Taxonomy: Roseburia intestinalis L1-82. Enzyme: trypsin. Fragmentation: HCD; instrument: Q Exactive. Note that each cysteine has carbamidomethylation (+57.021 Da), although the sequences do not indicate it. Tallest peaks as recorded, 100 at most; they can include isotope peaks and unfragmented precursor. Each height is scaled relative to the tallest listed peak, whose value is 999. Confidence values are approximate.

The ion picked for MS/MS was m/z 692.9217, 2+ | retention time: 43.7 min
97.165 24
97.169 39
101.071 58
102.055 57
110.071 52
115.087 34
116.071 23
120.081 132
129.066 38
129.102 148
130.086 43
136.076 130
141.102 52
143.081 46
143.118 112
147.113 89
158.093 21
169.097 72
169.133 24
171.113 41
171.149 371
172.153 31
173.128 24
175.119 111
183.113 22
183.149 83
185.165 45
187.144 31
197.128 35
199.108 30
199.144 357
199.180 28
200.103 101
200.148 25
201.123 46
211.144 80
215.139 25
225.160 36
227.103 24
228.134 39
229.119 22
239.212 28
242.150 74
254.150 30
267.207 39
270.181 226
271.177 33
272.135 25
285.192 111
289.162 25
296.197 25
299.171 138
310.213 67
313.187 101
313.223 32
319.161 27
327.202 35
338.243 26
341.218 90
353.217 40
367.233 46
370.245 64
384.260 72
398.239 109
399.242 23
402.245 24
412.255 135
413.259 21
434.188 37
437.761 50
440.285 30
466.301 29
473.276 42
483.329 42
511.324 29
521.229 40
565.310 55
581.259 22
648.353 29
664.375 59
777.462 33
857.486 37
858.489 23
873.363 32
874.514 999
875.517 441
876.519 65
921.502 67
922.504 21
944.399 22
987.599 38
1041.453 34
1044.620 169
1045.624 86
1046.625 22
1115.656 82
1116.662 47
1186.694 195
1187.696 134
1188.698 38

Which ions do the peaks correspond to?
[(175.119, "y(1) +R"), (289.162, "y(2) +N"), (402.245, "y(3) +I"), (565.310, "y(4) +Y"), (664.375, "y(5) +V"), (777.462, "y(6) +L"), (874.514, "y(7) +P"), (437.761, "y(7)^2"), (987.599, "y(8) +I"), (1044.620, "y(9) +G"), (1115.656, "y(10) +A"), (1186.694, "y(11) +A"), (199.144, "b(2) +VV"), (270.181, "b(3) +A"), (341.218, "b(4) +A"), (398.239, "b(5) +G"), (511.324, "b(6) +I"), (158.093, "y(1)-17"), (272.135, "y(2)-17"), (857.486, "y(7)-17"), (171.149, "a(2)"), (313.223, "a(4)"), (370.245, "a(5)"), (483.329, "a(6)"), (101.071, "int. AG-28"), (115.087, "int. AA-28"), (129.066, "int. AG"), (143.081, "int. AA"), (143.118, "int. VA-28"), (171.113, "int. VA"), (183.149, "int. IP-28"), (200.103, "int. AAG"), (211.144, "int. IP"), (228.134, "int. IN"), (242.150, "int. VAA"), (299.171, "int. VAAG"), (310.213, "int. PLV"), (313.187, "int. AAGI"), (473.276, "int. PLVY"), (136.076, "immonium Y"), (172.153, "a(2)+i"), (200.148, "b(2)+i"), (399.242, "b(5)+i"), (858.489, "y(7)-17+i"), (875.517, "y(7)+i"), (876.519, "y(7)+2i"), (1045.624, "y(9)+i"), (1046.625, "y(9)+2i"), (1116.662, "y(10)+i"), (1187.696, "y(11)+i"), (1188.698, "y(11)+2i")]

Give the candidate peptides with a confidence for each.
VVAAGIPLVYINR
How sure: 99%
Next best: none

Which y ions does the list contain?
y1, y2, y3, y4, y5, y6, y7, y8, y9, y10 and y11.

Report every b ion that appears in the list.
b2, b3, b4, b5 and b6.